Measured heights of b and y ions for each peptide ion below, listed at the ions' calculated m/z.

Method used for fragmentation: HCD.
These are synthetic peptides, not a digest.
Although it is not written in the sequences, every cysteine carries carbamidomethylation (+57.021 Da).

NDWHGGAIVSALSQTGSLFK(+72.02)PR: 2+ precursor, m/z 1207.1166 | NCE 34
x:1463.7853, intensity:1.000, ann:y13
x:1562.8536, intensity:0.932, ann:y14
x:1861.0178, intensity:0.745, ann:y18
x:1192.6321, intensity:0.729, ann:y10
x:175.1190, intensity:0.685, ann:y1
x:738.2954, intensity:0.612, ann:b7
x:851.3795, intensity:0.575, ann:b8
x:272.1717, intensity:0.492, ann:y2
x:1675.9377, intensity:0.421, ann:y15
x:553.2154, intensity:0.410, ann:b4
x:1305.7162, intensity:0.401, ann:y11
x:999.5420, intensity:0.350, ann:y19^2+
x:416.1565, intensity:0.345, ann:b3
x:1376.7533, intensity:0.301, ann:y12
x:950.4479, intensity:0.288, ann:b9
x:1803.9963, intensity:0.253, ann:y17
x:619.3562, intensity:0.222, ann:y4
x:610.2368, intensity:0.217, ann:b5
x:1108.5171, intensity:0.173, ann:b11
x:977.5414, intensity:0.167, ann:y8
x:667.2583, intensity:0.166, ann:b6
x:472.2878, intensity:0.151, ann:y3
x:230.0771, intensity:0.138, ann:b2

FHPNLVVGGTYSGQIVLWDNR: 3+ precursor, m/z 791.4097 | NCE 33
x:802.4206, intensity:1.000, ann:y6
x:703.3522, intensity:0.787, ann:y5
x:289.1619, intensity:0.707, ann:y2
x:590.2681, intensity:0.538, ann:y4
x:915.5047, intensity:0.536, ann:y7
x:175.1190, intensity:0.531, ann:y1
x:708.3828, intensity:0.424, ann:b6
x:285.1346, intensity:0.367, ann:b2
x:1187.6167, intensity:0.331, ann:y10
x:882.4574, intensity:0.303, ann:y16^2+
x:1100.5847, intensity:0.274, ann:y9
x:1022.5418, intensity:0.236, ann:b10
x:807.4512, intensity:0.206, ann:b7
x:404.1888, intensity:0.162, ann:y3
x:864.4727, intensity:0.122, ann:b8
x:609.3143, intensity:0.122, ann:b5
x:1350.6801, intensity:0.110, ann:y11
x:921.4941, intensity:0.096, ann:b9
x:496.2303, intensity:0.089, ann:b4

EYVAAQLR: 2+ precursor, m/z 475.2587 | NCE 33
x:558.3358, intensity:1.000, ann:y5
x:657.4042, intensity:0.519, ann:y6
x:487.2987, intensity:0.417, ann:y4
x:175.1190, intensity:0.142, ann:y1
x:416.2616, intensity:0.139, ann:y3
x:293.1132, intensity:0.136, ann:b2
x:288.2030, intensity:0.064, ann:y2
x:820.4676, intensity:0.025, ann:y7
x:392.1816, intensity:0.009, ann:b3
x:244.1530, intensity:0.005, ann:y4^2+
x:279.6715, intensity:0.004, ann:y5^2+

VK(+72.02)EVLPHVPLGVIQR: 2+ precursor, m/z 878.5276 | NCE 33
x:1115.6683, intensity:1.000, ann:y10
x:782.4883, intensity:0.507, ann:y7
x:429.2344, intensity:0.405, ann:b3
x:300.1918, intensity:0.198, ann:b2
x:528.3028, intensity:0.190, ann:b4
x:1228.7524, intensity:0.140, ann:y11
x:881.5567, intensity:0.110, ann:y8
x:558.3378, intensity:0.096, ann:y10^2+
x:1018.6156, intensity:0.078, ann:y9
x:1456.8634, intensity:0.077, ann:y13
x:175.1190, intensity:0.071, ann:y1
x:1327.8209, intensity:0.064, ann:y12
x:974.5670, intensity:0.062, ann:b8
x:641.3868, intensity:0.055, ann:b5
x:875.4985, intensity:0.043, ann:b7
x:828.9934, intensity:0.024, ann:y14^2+
x:685.4355, intensity:0.017, ann:y6
x:509.8115, intensity:0.015, ann:y9^2+

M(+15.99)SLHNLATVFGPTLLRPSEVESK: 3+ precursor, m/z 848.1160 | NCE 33
x:234.1448, intensity:1.000, ann:y2
x:1412.7744, intensity:0.643, ann:y13
x:916.0016, intensity:0.433, ann:y17^2+
x:147.1128, intensity:0.427, ann:y1
x:780.4250, intensity:0.363, ann:y14^2+
x:1559.8428, intensity:0.332, ann:y14
x:706.8908, intensity:0.278, ann:y13^2+
x:235.0747, intensity:0.272, ann:b2
x:1155.1016, intensity:0.264, ann:b21^2+
x:1355.7529, intensity:0.259, ann:y12
x:599.2606, intensity:0.257, ann:b5
x:972.5436, intensity:0.234, ann:y18^2+
x:1029.5652, intensity:0.224, ann:y19^2+
x:348.1588, intensity:0.219, ann:b3
x:712.3447, intensity:0.203, ann:b6
x:485.2177, intensity:0.202, ann:b4
x:880.4831, intensity:0.185, ann:y16^2+
x:983.4979, intensity:0.184, ann:b9
x:678.3801, intensity:0.182, ann:y12^2+
x:775.3832, intensity:0.179, ann:y7
x:783.3818, intensity:0.165, ann:b7
x:1044.5684, intensity:0.152, ann:y9
x:363.1874, intensity:0.148, ann:y3
x:1098.0946, intensity:0.147, ann:y20^2+
x:884.4294, intensity:0.133, ann:b8
x:1154.6366, intensity:0.099, ann:y21^2+
x:462.2558, intensity:0.094, ann:y4
x:1830.9960, intensity:0.086, ann:y17
x:1041.0460, intensity:0.078, ann:b19^2+
x:1130.5663, intensity:0.076, ann:b10
x:1157.6525, intensity:0.064, ann:y10
x:931.4843, intensity:0.058, ann:y8
x:829.9592, intensity:0.057, ann:y15^2+